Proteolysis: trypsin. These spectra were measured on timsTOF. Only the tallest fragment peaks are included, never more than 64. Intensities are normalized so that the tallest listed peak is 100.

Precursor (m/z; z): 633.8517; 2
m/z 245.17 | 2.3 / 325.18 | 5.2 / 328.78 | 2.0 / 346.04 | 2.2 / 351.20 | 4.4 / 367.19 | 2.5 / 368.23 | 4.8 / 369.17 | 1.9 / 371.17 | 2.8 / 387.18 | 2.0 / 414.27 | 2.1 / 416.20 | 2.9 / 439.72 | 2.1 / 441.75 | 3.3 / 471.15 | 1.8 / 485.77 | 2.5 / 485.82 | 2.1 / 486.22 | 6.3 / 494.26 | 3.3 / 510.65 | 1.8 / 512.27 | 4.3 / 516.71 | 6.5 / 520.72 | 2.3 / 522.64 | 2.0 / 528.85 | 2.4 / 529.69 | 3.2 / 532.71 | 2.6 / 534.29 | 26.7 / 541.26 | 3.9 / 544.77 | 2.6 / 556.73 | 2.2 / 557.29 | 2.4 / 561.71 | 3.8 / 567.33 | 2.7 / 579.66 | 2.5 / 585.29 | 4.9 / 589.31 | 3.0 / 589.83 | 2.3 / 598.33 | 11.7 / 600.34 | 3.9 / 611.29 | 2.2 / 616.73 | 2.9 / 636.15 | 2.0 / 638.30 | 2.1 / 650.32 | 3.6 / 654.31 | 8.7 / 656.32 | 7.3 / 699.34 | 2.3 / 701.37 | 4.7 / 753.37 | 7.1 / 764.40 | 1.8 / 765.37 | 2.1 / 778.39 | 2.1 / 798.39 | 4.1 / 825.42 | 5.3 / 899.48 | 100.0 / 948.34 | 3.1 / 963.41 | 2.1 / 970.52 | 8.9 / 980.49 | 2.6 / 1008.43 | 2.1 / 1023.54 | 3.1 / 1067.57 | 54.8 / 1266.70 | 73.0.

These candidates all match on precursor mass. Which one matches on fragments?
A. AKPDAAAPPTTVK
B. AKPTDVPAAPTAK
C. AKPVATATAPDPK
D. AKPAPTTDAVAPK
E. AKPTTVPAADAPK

Candidate D. For the b and y ions, the match counts are 5 for A, 5 for B, 7 for C, 13 for D and 7 for E.

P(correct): 0.99
Annotation: 414.27 (y4); 600.34 (y6); 701.37 (y7); 351.20 (y7^2+); 899.48 (y9); 970.52 (y10); 485.77 (y10^2+); 1067.57 (y11); 534.29 (y11^2+); 598.33 (y12^2+); 368.23 (b4); 1023.54 (b11); 512.27 (b11^2+); 589.83 (y12-NH3^2+); 325.18 (b7-H2O^2+); 764.40 (b8-H2O); 765.37 (b8-NH3); 1266.70 (parent); 387.18 (internal TDAV); 486.22 (internal PTTDA); 585.29 (internal PTTDAV)